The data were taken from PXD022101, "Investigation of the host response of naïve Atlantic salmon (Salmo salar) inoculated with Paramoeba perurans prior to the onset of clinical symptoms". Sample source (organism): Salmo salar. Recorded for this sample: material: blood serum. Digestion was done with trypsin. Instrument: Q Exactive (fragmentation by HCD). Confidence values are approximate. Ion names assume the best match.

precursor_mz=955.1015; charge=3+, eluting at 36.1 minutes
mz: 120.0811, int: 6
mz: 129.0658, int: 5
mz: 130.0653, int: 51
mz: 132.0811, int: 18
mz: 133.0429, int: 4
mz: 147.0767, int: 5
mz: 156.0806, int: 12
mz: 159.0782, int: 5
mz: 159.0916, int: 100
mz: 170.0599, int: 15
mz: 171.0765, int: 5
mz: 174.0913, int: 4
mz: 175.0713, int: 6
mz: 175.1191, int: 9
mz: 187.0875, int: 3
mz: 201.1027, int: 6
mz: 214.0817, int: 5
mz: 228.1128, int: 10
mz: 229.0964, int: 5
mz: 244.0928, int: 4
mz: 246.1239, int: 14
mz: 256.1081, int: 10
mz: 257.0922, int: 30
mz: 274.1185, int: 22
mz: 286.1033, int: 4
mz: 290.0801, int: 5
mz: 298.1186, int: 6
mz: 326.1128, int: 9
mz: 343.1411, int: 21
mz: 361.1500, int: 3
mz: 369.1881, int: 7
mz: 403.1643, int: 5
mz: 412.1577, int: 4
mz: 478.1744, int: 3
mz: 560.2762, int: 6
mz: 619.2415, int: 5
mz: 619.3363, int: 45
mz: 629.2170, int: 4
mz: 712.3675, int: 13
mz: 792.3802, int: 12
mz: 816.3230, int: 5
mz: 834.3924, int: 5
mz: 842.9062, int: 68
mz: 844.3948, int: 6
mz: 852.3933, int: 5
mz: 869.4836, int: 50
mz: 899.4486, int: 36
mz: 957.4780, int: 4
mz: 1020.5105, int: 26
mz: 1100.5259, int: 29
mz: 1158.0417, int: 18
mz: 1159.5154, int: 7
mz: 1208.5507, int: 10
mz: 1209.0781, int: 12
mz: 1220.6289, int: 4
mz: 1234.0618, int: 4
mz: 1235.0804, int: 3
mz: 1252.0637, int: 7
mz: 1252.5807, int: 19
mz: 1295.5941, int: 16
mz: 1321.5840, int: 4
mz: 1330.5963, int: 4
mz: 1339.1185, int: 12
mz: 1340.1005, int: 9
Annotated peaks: 159.0916 W immonium | 842.9062 y15++ | 869.4836 y8+ | 619.3363 y11++ | 899.4486 y16++ | 1100.5259 y19++ | 1020.5105 y18++ | 274.1185 b2+ | 343.1411 b3-H2O+ | 1158.0417 y20++ | 1295.5941 y23++ | 246.1239 a2+ | 712.3675 y13++ | 792.3802 y14++ | 1339.1185 y24++ | 256.1081 b2-H2O+ | 175.1191 y1+ | 369.1881 y3-NH3+ | 560.2762 y5+ | 175.0713 internal-SS | 290.0801 internal-C(+57.02)E | 834.3924 y15-NH3++ | 147.0767 internal-SS-CO | 403.1643 internal-C(+57.02)EL | 1220.6289 y11-NH3+ | 133.0429 C(cam) immonium | 1330.5963 y24-NH3++ | 361.1500 b3+
Possible identities:
1) WSSSTDC(+57.02)ELITC(+57.02)GEPRDPLVSSPNR [confident, 99%]
Modifications: carbamidomethylation on C7 and carbamidomethylation on C12
Calculated mass: 2862.2913 Da
Mass error: -3.0 ppm
Species: Salmo salar
Stretches of unproven order: S4-T5, E8-L9, G13-E14, P15-D17, P18-V20, S21-N24